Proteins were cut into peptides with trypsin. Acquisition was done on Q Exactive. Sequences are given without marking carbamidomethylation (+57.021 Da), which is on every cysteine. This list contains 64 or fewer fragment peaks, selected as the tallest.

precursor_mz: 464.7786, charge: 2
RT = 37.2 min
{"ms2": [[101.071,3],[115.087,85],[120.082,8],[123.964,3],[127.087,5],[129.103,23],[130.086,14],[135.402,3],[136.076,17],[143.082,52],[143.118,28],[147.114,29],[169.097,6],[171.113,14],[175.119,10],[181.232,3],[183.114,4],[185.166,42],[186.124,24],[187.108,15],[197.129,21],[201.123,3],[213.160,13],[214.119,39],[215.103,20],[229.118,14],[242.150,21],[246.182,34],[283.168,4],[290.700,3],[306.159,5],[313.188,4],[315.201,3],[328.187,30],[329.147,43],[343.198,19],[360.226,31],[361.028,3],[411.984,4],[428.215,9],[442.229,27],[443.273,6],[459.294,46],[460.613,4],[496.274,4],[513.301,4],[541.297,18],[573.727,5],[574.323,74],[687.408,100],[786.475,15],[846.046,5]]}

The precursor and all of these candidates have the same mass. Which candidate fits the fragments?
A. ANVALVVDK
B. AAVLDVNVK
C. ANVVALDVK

B

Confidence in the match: 0.99
Fragment assignments: y1 at 147.11, y2 at 246.18, y3 at 360.23, y4 at 459.29, y5 at 574.32, y6 at 687.41, y7 at 786.48, b2 at 143.08, b3 at 242.15, y1-H2O at 129.10, y1-NH3 at 130.09, y3-NH3 at 343.20, a2 at 115.09, int. AV-CO at 143.12, int. AV at 171.11, int. VL-CO at 185.17, int. VN-CO at 186.12, int. DV-CO at 187.11, int. LD-CO at 201.12, int. VL at 213.16, int. VN at 214.12, int. DV at 215.10, int. LD at 229.12, int. VNV at 313.19, int. VLD at 328.19, int. DVN at 329.15, int. DVNV at 428.22, int. LDVN at 442.23